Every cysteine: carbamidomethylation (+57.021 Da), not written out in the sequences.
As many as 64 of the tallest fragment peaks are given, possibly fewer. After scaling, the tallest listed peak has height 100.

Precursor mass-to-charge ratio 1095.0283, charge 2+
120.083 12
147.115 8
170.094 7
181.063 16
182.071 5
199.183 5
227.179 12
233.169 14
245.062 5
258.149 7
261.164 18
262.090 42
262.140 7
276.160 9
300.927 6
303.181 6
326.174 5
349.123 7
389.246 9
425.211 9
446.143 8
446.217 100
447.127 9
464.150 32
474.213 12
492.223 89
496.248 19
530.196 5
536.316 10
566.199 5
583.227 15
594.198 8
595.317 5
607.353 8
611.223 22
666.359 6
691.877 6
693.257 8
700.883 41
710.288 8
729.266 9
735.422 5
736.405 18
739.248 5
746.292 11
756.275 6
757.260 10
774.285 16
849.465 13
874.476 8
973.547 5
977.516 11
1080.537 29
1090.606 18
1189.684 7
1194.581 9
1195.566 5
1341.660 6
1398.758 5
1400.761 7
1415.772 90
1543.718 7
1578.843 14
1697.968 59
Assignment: NM[+15.9949]SDFYPEVLQNQAFIEK - confident, 99%
Modified residues: oxidation on M2
Chemical formula: C98H145N23O32S
Theoretical neutral mass: 2188.0147 Da
Backbone bonds with an ion: 15 of 17
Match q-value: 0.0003
Protein: Alanine--tRNA ligase (alaS, A0A1D2KAI1)
Residues: 339-356
Stretches of unproven order: N1-M2, P7-E8
Fragment ions: imm. F 120.08 | y1 147.12 | b2-NH3 245.06 | y2-H2O 258.15 | b2 262.09 | y2 276.16 | PEV internal 326.17 | b3 349.12 | y3 389.25 | b4-H2O 446.14 | b4-NH3 447.13 | b4 464.15 | y4 536.32 | a5 583.23 | b5-NH3 594.20 | y5 607.35 | b5 611.22 | b6-CH4SO 710.29 | y6 735.42 | a6 746.29 | b6-H2O 756.28 | b6-NH3 757.26 | b6 774.29 | y7 849.47 | y8 977.52 | y9 1090.61 | y10 1189.68 | y12-NH3 1398.76 | y12 1415.77 | y13 1578.84

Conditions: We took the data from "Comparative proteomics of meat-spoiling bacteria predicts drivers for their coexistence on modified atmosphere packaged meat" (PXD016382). Digestion was done with trypsin. These are HCD spectra acquired on Q Exactive HF-X.